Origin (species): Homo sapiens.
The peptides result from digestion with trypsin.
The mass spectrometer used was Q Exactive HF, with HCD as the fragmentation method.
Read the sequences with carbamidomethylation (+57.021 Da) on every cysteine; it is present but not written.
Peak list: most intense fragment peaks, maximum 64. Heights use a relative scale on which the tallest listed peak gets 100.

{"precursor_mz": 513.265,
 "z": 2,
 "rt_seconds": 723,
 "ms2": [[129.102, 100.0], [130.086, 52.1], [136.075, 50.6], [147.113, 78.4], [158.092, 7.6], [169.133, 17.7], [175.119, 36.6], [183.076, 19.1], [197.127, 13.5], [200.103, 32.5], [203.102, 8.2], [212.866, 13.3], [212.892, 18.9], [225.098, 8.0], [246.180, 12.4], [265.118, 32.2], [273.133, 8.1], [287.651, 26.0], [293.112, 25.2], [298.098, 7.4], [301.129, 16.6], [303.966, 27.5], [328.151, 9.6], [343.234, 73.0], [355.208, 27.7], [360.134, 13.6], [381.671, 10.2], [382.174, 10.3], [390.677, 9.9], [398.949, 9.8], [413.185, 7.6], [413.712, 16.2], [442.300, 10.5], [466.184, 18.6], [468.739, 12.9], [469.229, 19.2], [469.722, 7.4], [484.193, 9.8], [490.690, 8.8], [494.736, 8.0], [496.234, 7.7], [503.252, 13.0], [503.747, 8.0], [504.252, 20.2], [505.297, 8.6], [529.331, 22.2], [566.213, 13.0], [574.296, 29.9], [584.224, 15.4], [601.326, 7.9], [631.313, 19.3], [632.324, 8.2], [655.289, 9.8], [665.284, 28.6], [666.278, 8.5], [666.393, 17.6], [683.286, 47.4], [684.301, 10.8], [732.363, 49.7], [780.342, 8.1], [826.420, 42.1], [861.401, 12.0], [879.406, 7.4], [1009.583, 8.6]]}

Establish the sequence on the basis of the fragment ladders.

A precursor at m/z 513.265 with charge 2+ means a neutral mass of 1024.515 Da.

Beginning at water plus a proton (19.018), read the y ions from the C-terminus:
y1 147.113: +128.095 = K
y2 246.180: +99.067 = V
y3 343.234: +97.054 = P
y4 442.300: +99.066 = V
y5 529.331: +87.031 = S
y6 666.393: +137.062 = H
y7 826.420: +160.027 = C(+57.02)
Subtracting the last y ion from MH+: 199.10 = a gap that fits A + Q (order open)

b ions read from the N-terminal end; the starting point is a proton (1.007):
b2 200.103: +199.096 = a gap that fits A + Q (order open)
b3 360.134: +160.031 = C(+57.02)
b5 584.224: +224.090 = a gap that fits H + S (order open)
b6 683.286: +99.062 = V
b7 780.342: +97.056 = P
b8 879.406: +99.064 = V
From the last b ion to the whole peptide (MH+, less water): 128.11 = K

Sequence with mass gaps: <199.096>CHSVPVK.

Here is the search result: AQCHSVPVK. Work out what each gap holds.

The gap of 199.096 is AQ, calculated 199.096.
The whole peptide comes to 1024.512 Da, against 1024.515 measured.

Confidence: 99%
Peak identities:
129.102 → y1-H2O
130.086 → y1-NH3
147.113 → y1
169.133 → int VP-CO
183.076 → b2-NH3
197.127 → int VP
200.103 → b2
225.098 → int HS
246.180 → y2
298.098 → int CH
343.234 → y3
360.134 → b3
381.671 → b7-H2O²⁺
390.677 → b7²⁺
413.712 → y7²⁺
442.300 → y4
468.739 → y8-H2O²⁺
469.229 → y8-NH3²⁺
484.193 → int CHSV
504.252 → p-H2O²⁺
529.331 → y5
566.213 → b5-H2O
584.224 → b5
665.284 → b6-H2O
666.393 → y6
683.286 → b6
780.342 → b7
826.420 → y7
861.401 → b8-H2O
879.406 → b8